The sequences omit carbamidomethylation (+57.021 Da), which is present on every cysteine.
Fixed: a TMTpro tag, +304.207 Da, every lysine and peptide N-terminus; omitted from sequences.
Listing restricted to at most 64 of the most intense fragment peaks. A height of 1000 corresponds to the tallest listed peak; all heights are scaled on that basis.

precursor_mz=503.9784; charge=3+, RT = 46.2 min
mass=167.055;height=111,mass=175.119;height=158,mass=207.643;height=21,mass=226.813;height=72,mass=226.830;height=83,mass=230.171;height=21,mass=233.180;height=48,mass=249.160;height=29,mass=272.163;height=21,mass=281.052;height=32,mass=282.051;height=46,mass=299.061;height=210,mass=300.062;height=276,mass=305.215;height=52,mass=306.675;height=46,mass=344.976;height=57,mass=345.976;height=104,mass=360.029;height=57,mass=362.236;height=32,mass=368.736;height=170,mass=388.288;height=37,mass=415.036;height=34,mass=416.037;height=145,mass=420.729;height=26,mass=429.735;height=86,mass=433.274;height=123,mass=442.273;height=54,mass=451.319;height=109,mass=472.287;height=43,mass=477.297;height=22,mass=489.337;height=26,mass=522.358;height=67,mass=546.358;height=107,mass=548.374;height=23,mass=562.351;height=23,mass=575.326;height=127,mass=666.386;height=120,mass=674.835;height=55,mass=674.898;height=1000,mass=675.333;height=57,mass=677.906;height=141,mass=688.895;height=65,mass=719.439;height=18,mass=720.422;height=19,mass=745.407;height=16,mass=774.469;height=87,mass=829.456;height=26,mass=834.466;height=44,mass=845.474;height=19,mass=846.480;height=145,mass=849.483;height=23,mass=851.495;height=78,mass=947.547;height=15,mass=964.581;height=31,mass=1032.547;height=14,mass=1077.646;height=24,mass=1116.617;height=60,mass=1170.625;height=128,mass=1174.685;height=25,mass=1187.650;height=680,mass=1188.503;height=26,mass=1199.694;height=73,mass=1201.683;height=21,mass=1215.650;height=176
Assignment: GAIIDKQ(deam)R
Certainty: 99%
Mods: deamidation on Q7
Precursor mass error: -2.5 ppm
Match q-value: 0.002
Precursor neutral mass: 1508.913 Da
Residues the ladder does not order: K6-Q7
Fragment assignments:
ion	m/z
y1	175.119
y3^2	368.736
y4	851.495
y5	964.581
b1	362.236
b2	433.274
b3	546.358
b5	774.469
y3-17	719.439
y4-17	834.466
y5-17	947.547
cleaved tag	305.215

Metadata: Enzyme used for proteolysis: trypsin. The data come from Orbitrap Fusion Lumos.